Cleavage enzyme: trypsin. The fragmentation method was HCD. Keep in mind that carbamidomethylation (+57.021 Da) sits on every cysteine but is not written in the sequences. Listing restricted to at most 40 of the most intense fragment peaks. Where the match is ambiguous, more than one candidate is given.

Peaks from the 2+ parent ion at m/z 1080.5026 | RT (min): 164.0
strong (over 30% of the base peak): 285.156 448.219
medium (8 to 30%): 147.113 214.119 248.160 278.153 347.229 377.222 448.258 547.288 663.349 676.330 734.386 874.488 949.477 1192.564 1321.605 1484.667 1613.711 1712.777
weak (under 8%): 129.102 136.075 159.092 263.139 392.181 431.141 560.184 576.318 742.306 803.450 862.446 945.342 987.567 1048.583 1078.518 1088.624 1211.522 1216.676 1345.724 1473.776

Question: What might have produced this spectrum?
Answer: (carb)-GLAYVEYENESQASQAVMK
Probability correct: 99%

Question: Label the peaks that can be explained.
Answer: 147.113 [y1] | 278.153 [y2] | 377.222 [y3] | 448.258 [y4] | 576.318 [y5] | 663.349 [y6] | 734.386 [y7] | 862.446 [y8] | 949.477 [y9] | 1078.518 [y10] | 1192.564 [y11] | 1321.605 [y12] | 1484.667 [y13] | 1613.711 [y14] | 1712.777 [y15] | 214.119 [b2] | 285.156 [b3] | 448.219 [b4] | 547.288 [b5] | 676.330 [b6] | 1211.522 [b10] | 129.102 [y1-18] | 263.139 [internal YV] | 392.181 [internal YVE] | 136.075 [Imm-Y]

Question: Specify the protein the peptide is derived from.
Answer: Spliceosome associated factor 3, U4/U6 recycling protein (SART3, Q15020), residues 842 to 860.

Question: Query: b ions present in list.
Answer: b2, b3, b4, b5, b6 and b10.

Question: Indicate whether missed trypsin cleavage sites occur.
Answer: None.

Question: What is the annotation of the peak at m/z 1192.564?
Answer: The annotation at m/z 1192.564 is y11, which stands for the last 11 residues (NESQASQAVMK), charge 1+.